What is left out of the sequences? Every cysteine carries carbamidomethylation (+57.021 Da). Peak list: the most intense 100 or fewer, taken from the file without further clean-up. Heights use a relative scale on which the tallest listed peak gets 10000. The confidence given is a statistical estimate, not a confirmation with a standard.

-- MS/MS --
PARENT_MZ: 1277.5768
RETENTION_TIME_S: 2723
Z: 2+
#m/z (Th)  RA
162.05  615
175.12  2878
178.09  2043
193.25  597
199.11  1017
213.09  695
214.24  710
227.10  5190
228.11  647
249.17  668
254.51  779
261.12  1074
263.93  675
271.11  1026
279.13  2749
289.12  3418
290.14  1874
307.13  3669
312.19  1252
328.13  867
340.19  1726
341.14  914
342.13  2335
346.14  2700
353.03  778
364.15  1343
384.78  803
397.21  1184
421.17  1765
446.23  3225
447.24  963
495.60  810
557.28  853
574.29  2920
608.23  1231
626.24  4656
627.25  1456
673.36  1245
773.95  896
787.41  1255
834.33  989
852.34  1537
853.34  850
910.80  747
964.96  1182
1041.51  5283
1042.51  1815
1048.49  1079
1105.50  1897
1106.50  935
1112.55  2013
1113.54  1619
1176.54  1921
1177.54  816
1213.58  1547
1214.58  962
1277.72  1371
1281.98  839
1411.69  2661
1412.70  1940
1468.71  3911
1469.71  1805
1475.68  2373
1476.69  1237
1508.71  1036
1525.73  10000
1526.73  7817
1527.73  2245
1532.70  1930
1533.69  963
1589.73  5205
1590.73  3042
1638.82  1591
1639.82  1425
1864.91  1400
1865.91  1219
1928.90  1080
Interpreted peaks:
175.12 → y1 +R
290.14 → y2 +D
446.23 → y4 +GV
574.29 → y5 +Q
673.36 → y6 +V
787.41 → y7 +N
1048.49 → y9 +M[Oxidation]N
1105.50 → y10 +G
1475.68 → y14
1532.70 → y15 +G
1589.73 → y16 +G
1928.90 → y19 +PEI
964.96 → y19²⁺
307.13 → b2 +[Acetyl]-YT
364.15 → b3 +G
626.24 → b5 +FD
852.34 → b7 +PE
1041.51 → y10-CH4SO
1112.55 → y11-CH4SO
1213.58 → y12-CH4SO
1411.69 → y14-CH4SO
1468.71 → y15-CH4SO
1525.73 → y16-CH4SO
1638.82 → y17-CH4SO
1864.91 → y19-CH4SO
289.12 → b2-H2O
346.14 → b3-H2O
608.23 → b5-H2O
834.33 → b7-H2O
178.09 → a1
279.13 → a2
199.11 → internal PT
213.09 → internal DP
227.10 → internal PE
340.19 → internal PEI
342.13 → internal DPE
397.21 → internal PEIG
421.17 → internal TGFD
228.11 → internal PE+i
447.24 → y4+i
627.25 → b5+i
853.34 → b7+i
1042.51 → y10-CH4SO+i
1106.50 → y10+i
1214.58 → y12-CH4SO+i
1412.70 → y14-CH4SO+i
1469.71 → y15-CH4SO+i
1476.69 → y14+i
1526.73 → y16-CH4SO+i
1527.73 → y16-CH4SO+2i
1590.73 → y16+i
1639.82 → y17-CH4SO+i
1865.91 → y19-CH4SO+i
Peptide: [Acetyl]-YTGFDPEIGGPTTAGM[Oxidation]NNVQGVDR (0.90)
Modified residues: acetylation on the N-terminus and oxidation on M16; Chemical formula: C108H164N30O40S; Theoretical neutral mass: 2553.1442 Da; Precursor mass error: -2.0 ppm; Matched intensity: 84%; Backbone bonds with an ion: 15 of 23; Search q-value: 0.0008; From protein: SusC-like TonB-dependent receptor (Fjoh_1560, A5FJN2); Location: 1009-1032; Species: Flavobacterium johnsoniae; Measured neutral mass: 2553.139 Da; Order not shown by the fragments: Y1-T2, F4-D5, P6-E7, P11-A14, M16-N17, G21-V22

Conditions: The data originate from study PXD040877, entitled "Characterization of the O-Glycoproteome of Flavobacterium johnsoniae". The specimen is from Flavobacterium johnsoniae UW101. Conditions of this sample: strain: UW101; extract: SDS-PAGE gel bands, trypsin digest. Digested with trypsin. Instrument = Orbitrap Fusion Lumos.